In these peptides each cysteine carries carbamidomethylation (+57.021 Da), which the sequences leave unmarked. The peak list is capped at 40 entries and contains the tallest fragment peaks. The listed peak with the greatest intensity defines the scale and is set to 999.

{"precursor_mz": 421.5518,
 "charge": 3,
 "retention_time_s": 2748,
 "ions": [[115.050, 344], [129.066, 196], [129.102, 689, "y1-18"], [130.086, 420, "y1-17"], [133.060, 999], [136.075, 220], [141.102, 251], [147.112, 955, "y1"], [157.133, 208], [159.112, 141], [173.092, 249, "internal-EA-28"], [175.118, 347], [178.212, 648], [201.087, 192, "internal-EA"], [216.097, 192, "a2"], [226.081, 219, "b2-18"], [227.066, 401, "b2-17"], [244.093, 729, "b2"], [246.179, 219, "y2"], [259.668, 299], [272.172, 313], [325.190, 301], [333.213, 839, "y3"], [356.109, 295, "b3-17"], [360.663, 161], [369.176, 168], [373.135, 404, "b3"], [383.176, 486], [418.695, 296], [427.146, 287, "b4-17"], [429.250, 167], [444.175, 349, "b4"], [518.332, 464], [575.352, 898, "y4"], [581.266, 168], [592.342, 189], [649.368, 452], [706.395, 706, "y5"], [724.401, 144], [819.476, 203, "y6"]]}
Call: DQEALMK(+114.04)SVK [confident]
Mods: a diglycine remnant of ubiquitin on K7
Molecular formula: C52H91N15O19S
Calculated mass: 1261.6336 Da
Error: -0.1 ppm
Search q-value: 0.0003
Protein: Myb-binding protein 1A (MYBBP1A, Q9BQG0)
Position in protein: 152-161
Protein's organism: Homo sapiens
Residues whose order the peaks leave open: D1-Q2

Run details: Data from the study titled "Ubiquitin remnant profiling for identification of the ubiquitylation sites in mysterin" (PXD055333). Species: Homo sapiens. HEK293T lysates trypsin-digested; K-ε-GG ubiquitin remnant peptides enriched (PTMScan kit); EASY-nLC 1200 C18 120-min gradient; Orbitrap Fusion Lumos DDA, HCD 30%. Sample details: strain: HEK293T; material: cells; genotype: mysterin RING finger mutant (H4014N) overexpression; extract: K-ε-GG ubiquitin remnant peptide enrichment. Digested with trypsin. MS/MS on Orbitrap Fusion Lumos, fragmentation by HCD.